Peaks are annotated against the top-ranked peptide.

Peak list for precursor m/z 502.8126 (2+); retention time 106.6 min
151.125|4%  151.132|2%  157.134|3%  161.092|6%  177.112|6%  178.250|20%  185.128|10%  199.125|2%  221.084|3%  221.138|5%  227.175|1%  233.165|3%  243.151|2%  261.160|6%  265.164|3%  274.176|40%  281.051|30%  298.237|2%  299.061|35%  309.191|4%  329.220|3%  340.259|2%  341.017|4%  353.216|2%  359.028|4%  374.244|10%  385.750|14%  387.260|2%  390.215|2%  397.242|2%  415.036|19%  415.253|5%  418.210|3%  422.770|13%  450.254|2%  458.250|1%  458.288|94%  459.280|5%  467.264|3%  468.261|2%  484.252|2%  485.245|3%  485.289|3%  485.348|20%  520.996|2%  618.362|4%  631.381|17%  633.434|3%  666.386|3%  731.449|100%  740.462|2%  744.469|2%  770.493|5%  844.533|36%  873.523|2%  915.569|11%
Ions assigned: 161.092 is y2 | 274.176 is y3 | 387.260 is y4 | 631.381 is y6 | 744.469 is y7 | 261.160 is b2 | 374.244 is b3 | 618.362 is b5 | 731.449 is b6 | 844.533 is b7 | 915.569 is b8 | 243.151 is b2-H2O | 233.165 is a2 | 157.134 is int(IA-CO) | 185.128 is int(IA) | 227.175 is int(IL)
Proposed sequence: FILPFIIAA, 0.98
Formula: C53H81N9O10
Error: +0.0 ppm
Matched intensity: 43%
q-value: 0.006
Source protein: Cytochrome b (MT-CYB, P00156)
Residues the ladder does not order: F1-I2, P4-F5

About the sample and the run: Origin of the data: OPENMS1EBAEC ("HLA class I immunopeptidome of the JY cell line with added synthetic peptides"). organism=Homo sapiens. Sample conditions: strain: JY cell line. The peptides under study were measured in the absence of a protease digestion step. Note that fragmentation was by CID.